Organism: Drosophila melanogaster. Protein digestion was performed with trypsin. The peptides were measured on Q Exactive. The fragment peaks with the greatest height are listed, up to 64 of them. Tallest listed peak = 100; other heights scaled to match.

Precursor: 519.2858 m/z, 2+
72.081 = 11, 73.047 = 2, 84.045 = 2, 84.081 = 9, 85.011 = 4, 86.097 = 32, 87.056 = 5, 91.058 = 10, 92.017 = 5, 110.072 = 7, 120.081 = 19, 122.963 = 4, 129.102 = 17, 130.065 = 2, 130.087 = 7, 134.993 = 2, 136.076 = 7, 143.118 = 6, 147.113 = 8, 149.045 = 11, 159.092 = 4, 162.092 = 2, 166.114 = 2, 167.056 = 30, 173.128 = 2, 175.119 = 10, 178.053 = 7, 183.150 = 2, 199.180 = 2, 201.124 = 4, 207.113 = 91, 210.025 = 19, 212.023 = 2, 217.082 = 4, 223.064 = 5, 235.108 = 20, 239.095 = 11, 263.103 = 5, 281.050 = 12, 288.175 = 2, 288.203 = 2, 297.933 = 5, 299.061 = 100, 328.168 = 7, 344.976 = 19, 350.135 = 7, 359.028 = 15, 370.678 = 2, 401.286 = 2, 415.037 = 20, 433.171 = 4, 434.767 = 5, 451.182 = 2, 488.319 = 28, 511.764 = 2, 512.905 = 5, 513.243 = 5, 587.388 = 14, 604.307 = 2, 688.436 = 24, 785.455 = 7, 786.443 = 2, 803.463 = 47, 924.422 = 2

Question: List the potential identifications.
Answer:
* SFDTVSIIR	0.99

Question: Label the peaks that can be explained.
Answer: {"72.081": "imm(V)", "86.097": "imm(L/I)", "120.081": "imm(F)", "173.128": "int. TV-28", "175.119": "y1", "201.124": "int. TV", "207.113": "a2", "217.082": "int. DT", "235.108": "b2", "263.103": "int. FD", "288.203": "y2", "350.135": "b3", "401.286": "y3", "433.171": "b4-18", "451.182": "b4", "488.319": "y4", "587.388": "y5", "688.436": "y6", "785.455": "y7-18", "786.443": "y7-17", "803.463": "y7"}

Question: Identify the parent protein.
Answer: Gelsolin (Gel, Q07171), residues 748 to 756.

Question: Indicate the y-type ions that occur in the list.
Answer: y1, y2, y3, y4, y5, y6 and y7.

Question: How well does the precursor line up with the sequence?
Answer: Computed m/z 519.2849, giving +1.7 ppm error.